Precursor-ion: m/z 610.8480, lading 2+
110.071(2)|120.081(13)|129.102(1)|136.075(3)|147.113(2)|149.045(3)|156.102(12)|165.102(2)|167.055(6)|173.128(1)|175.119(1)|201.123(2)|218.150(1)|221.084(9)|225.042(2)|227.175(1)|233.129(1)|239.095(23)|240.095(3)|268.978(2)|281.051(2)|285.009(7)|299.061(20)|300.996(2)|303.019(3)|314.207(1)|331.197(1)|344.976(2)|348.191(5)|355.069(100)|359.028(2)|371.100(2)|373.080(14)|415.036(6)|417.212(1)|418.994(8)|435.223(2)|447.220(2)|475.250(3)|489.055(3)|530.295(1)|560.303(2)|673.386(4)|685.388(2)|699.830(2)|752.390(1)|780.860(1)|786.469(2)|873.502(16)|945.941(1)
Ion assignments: 147.113 = y1+; 218.150 = y2+; 447.220 = y4+; 560.303 = y5+; 673.386 = y6+; 786.469 = y7+; 873.502 = y8+; 348.191 = b2+; 435.223 = b3+; 331.197 = b5++; 129.102 = y1-H2O+; 201.123 = y2-NH3+; 417.212 = b3-H2O+; 530.295 = b4-H2O+; 120.081 = immonium F
Match: FK(+72.02)SILLNDAK (prob. 0.90)
Modifications: lactylation on K2 | Elemental formula: C56H93N13O17 | Mass error: +0.2 ppm | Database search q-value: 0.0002 | Neutral mass: 1219.681 Da

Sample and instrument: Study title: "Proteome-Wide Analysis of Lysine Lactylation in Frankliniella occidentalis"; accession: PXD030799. Taxonomy: Frankliniella sp. BIOUG14947-G11. Conditions of this sample: material: whole insect; extract: anti-lactyllysine immunoaffinity enrichment. The digest was prepared with trypsin. Acquisition details: instrument Q Exactive HF, fragmentation HCD.